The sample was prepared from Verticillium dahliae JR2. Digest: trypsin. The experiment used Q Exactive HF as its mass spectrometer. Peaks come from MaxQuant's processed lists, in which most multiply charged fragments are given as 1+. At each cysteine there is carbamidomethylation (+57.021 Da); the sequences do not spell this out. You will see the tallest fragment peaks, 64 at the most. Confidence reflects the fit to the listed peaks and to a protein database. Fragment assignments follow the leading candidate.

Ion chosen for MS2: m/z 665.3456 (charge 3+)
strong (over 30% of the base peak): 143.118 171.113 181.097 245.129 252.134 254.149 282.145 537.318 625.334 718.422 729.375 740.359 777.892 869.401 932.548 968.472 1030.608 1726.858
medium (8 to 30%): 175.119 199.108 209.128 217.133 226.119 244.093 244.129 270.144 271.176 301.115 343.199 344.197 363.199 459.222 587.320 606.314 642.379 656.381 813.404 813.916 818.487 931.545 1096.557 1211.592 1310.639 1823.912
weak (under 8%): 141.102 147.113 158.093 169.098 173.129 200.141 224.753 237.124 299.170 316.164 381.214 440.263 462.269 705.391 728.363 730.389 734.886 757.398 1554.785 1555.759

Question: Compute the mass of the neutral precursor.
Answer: The m/z less the proton mass (1.00728), all multiplied by 3, is 1993.015 Da.

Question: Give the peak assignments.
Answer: 141.102 (int(AP-CO)) | 143.118 (a2) | 158.093 (y1-NH3) | 169.098 (int(AP)) | 171.113 (b2) | 175.119 (y1) | 181.097 (int(PT-H2O)) | 199.108 (int(PT)) | 217.133 (int(PF-CO)) | 244.129 (int(DK)) | 245.129 (int(PF)) | 252.134 (int(PTA-H2O)) | 270.144 (int(PTA)) | 316.164 (int(APF)) | 343.199 (int(VDK)) | 344.197 (int(PFV)) | 363.199 (y3) | 459.222 (int(PFVD)) | 462.269 (y4) | 587.320 (int(PFVDK)) | 625.334 (y5) | 729.375 (y12++) | 740.359 (y6) | 777.892 (y13++) | 813.404 (y14++) | 869.401 (y7) | 968.472 (y8) | 1096.557 (y9) | 1211.592 (y10) | 1554.785 (y13) | 1726.858 (y15) | 1823.912 (y16)

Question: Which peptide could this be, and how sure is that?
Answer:
#1 GIPTAPFVDKVEDYVSTR (confidence 99%)